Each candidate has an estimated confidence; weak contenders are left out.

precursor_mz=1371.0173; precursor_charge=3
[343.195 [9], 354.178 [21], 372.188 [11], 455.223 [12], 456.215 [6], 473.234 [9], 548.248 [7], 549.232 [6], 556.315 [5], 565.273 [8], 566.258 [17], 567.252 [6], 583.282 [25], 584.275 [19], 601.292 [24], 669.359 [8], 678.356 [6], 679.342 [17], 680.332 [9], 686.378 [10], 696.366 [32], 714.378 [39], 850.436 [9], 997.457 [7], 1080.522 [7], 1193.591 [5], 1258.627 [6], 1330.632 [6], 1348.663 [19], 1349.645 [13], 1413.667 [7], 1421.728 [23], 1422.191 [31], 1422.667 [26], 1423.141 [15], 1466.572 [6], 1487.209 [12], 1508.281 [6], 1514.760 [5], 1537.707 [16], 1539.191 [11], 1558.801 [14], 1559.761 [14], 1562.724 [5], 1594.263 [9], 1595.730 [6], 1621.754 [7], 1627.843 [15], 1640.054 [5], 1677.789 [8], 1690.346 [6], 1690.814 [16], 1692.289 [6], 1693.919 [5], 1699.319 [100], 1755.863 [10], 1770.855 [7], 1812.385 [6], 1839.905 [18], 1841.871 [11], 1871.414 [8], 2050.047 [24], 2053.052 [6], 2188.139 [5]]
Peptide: NGSITQIPILTMPNDDITHPIPDLTGYITEGQIYVDR
How sure: highly likely
Lower-ranked matches: none
Mods: none; Molecular formula: C182H288N46O60S; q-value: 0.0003; Residues the ladder does not order: N1-I4, P8-I9, L10-T11, M12-D15, D16-H19, P20-I21, P22-D23, T25-I28, T29-E30, G31-R37
Fragment matches:
m/z 850.436: y7
m/z 1080.522: y9 +TE
m/z 1514.760: y13
m/z 1627.843: y14 +L
m/z 1839.905: y16 +PD
m/z 2050.047: y18 +PI
m/z 1258.627: y22++
m/z 1487.209: y26++
m/z 1594.263: y28++ +LT
m/z 1699.319: y30++ +PI
m/z 1755.863: y31++ +I
m/z 372.188: b4
m/z 473.234: b5 +T
m/z 601.292: b6 +Q
m/z 714.378: b7 +I
m/z 1690.346: y30-H2O++
m/z 1690.814: y30-NH3++
m/z 354.178: b4-H2O
m/z 455.223: b5-H2O
m/z 456.215: b5-NH3
m/z 583.282: b6-H2O
m/z 584.275: b6-NH3
m/z 696.366: b7-H2O
m/z 686.378: a7
m/z 343.195: internal ITQ
m/z 556.315: internal PILTM

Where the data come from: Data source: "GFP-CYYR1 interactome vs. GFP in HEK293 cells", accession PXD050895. The sample originates from Homo sapiens. Sample details: strain: HEK293; material: cell lysate; extract: GFP-Trap affinity pull-down. Protease: trypsin. MS/MS on Q Exactive HF-X, fragmentation by HCD.